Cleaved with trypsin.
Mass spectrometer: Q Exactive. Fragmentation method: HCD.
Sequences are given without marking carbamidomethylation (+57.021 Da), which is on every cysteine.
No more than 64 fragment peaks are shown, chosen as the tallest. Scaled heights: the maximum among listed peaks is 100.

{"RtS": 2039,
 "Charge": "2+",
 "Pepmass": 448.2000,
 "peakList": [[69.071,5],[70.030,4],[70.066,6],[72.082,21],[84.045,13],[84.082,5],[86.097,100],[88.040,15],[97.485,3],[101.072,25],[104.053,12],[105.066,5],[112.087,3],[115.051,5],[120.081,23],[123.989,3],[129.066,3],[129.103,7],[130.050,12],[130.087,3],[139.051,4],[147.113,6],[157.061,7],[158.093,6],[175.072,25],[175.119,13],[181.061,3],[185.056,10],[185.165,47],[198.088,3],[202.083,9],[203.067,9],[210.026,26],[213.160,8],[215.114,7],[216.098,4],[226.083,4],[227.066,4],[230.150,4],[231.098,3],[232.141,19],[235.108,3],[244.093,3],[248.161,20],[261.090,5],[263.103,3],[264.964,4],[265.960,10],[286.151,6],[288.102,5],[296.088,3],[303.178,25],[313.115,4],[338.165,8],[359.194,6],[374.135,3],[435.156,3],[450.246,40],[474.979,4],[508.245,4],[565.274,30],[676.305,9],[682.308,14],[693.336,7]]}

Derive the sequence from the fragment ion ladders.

A neutral mass of 894.385 Da follows from the precursor at m/z 448.2000 with charge 2+.

Start at 19.018 (water plus a proton) and follow the y series from the C-terminus:
y1 175.119: +156.101 = R
y2 232.141: +57.022 = G
y3 303.178: +71.037 = A
y4 450.246: +147.068 = F
y5 565.274: +115.028 = D
y6 693.336: +128.062 = Q
MH+ exceeds the last y ion by 202.06, corresponding to maybe D + S; order not shown

What the steps support is {202.06}QDFAGR; they leave the rest open.

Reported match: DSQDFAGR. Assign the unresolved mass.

202.06 = DS (calculated 202.059)
Its calculated mass is 894.383 Da, and the precursor gives 894.385.

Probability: 0.98
Fragment annotation:
mz,ion
450.246,y_4
565.274,y_5
101.072,imm Q
175.072,a_2
303.178,y_3
120.081,imm F
232.141,y_2
88.040,a_1
175.119,y_1
84.045,imm Q-NH3
185.056,b_2-H2O
203.067,b_2
676.305,y_6-NH3
338.165,y_6-H2O^2
215.114,y_2-NH3
693.336,y_6
286.151,y_3-NH3
158.093,y_1-NH3
313.115,b_3-H2O
112.087,imm R-NH3